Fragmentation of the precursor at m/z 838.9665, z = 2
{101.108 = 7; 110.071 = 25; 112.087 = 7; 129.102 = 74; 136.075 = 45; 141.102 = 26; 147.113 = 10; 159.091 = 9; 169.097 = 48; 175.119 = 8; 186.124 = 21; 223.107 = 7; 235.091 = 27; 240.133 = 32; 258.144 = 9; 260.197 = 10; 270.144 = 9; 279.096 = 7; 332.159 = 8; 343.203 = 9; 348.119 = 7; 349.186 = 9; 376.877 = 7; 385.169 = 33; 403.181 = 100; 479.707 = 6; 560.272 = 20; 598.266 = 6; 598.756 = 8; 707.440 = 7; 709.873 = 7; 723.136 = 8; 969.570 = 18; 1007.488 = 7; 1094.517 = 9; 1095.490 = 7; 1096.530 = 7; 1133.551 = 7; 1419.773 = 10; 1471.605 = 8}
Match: KESYSIYVYK(+57.02)VLK 0.75; or anything else 0.25
Peak identities:
* 129.102 = y(1)-H2O
* 136.075 = imm. Y
* 240.133 = b(2)-H2O
* 969.570 = y(7)
* 1419.773 = y(11)
* 260.197 = y(2)
* 147.113 = y(1)
* 258.144 = b(2)
* 1133.551 = b(9)
* 707.440 = y(5)
* 101.108 = a(1)

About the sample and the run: Species of origin: Homo sapiens. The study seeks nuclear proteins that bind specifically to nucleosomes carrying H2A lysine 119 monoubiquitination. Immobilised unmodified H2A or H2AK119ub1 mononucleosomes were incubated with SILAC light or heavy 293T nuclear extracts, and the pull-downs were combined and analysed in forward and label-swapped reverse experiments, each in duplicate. Sample details: strain: HEK293T; material: nuclear extract pull-down; extract: mononucleosome pull-down, in-gel digest; bait: H2AK119ub1 mononucleosome and unmodified H2A mononucleosome mixed. Digested with trypsin. Instrument used: Q Exactive. Fragmentation used: HCD.